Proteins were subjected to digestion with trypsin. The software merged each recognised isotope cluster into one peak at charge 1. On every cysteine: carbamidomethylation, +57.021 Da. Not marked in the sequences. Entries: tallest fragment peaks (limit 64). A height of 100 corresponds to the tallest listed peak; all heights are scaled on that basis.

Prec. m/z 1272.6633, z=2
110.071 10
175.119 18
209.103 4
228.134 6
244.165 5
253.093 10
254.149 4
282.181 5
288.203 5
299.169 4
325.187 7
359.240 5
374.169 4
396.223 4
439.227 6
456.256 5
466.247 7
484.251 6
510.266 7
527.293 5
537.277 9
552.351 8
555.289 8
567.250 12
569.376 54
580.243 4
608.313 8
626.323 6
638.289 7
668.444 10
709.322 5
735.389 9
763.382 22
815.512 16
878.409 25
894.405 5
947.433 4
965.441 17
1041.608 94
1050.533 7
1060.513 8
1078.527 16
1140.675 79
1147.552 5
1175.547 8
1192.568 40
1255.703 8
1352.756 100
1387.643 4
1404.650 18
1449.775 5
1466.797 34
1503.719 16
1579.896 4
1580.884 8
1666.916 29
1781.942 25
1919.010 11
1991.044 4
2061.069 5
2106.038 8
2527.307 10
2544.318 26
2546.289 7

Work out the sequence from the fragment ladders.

For precursor m/z 1272.6633 and charge 2+: neutral mass 2543.312 Da.

y ladder, read from the C-terminal end, beginning with water plus a proton (19.018):
y1 175.119: +156.101 = R
y2 288.203: +113.084 = L/I
y3 359.240: +71.037 = A
y5 569.376: +210.136 = maybe L/I + P; order not shown
y6 668.444: +99.068 = V
y7 815.512: +147.068 = F
y9 1041.608: +226.096 = maybe E + P; order not shown
y10 1140.675: +99.067 = V
y11 1255.703: +115.028 = D
y12 1352.756: +97.053 = P
y13 1466.797: +114.041 = N
y14 1579.896: +113.099 = L/I
y15 1666.916: +87.020 = S
y16 1781.942: +115.026 = D
y17 1919.010: +137.068 = H
y19 2061.069: +142.059 = tentatively A + A
Delta (MH+ - last y): 483.25 = a gap that this step does not resolve

From a start of one proton (1.007), the b ions read from the N-terminal end:
b? 228.134: +227.127 = maybe A + R, or L/I + N, or Q + V; order not shown
b? 299.169: +71.035 = A
b? 484.251: +185.082 = maybe A + N, or G + Q; order not shown
b? 555.289: +71.038 = A
b? 626.323: +71.034 = A
b? 763.382: +137.059 = H
b? 878.409: +115.027 = D
b? 965.441: +87.032 = S
b? 1078.527: +113.086 = L/I
b? 1192.568: +114.041 = N
b? 1404.650: +212.082 = maybe D + P; order not shown
b? 1503.719: +99.069 = V

Together the steps give (227.127 Da)A(185.082 Da)AAHDSLNPDV(226.096 Da)FV(210.136 Da)ALR, with each open stretch written as its mass. Mass does not tell L from I, so L stands for either.

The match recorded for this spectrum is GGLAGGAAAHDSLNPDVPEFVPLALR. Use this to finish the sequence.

227.127 = GGL (calculated 227.127)
185.082 = GGA (calculated 185.080)
226.096 = PE (calculated 226.095)
210.136 = PL (calculated 210.137)
Its calculated mass is 2543.313 Da, and the precursor gives 2543.312.

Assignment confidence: 0.99
Annotation: {"H immonium": 110.071, "y1": 175.119, "int. AH": 209.103, "b3": 228.134, "int. HD": 253.093, "int. PLA": 282.181, "y2": 288.203, "b4": 299.169, "int. LNP": 325.187, "y3": 359.240, "int. PEF": 374.169, "a7": 456.256, "b7": 484.251, "a8": 527.293, "b8-18": 537.277, "y5-17": 552.351, "b8": 555.289, "y5": 569.376, "b9-18": 608.313, "b9": 626.323, "y6": 668.444, "a10": 735.389, "b10": 763.382, "y7": 815.512, "b11": 878.409, "b12-18": 947.433, "b12": 965.441, "y9": 1041.608, "a13": 1050.533, "b13-18": 1060.513, "b13": 1078.527, "y10": 1140.675, "b14-17": 1175.547, "b14": 1192.568, "y11": 1255.703, "y12": 1352.756, "b16": 1404.650, "y13-17": 1449.775, "y13": 1466.797, "b17": 1503.719, "y14": 1579.896, "y15": 1666.916, "y16": 1781.942, "y17": 1919.010, "y19": 2061.069, "precursor": 2544.318}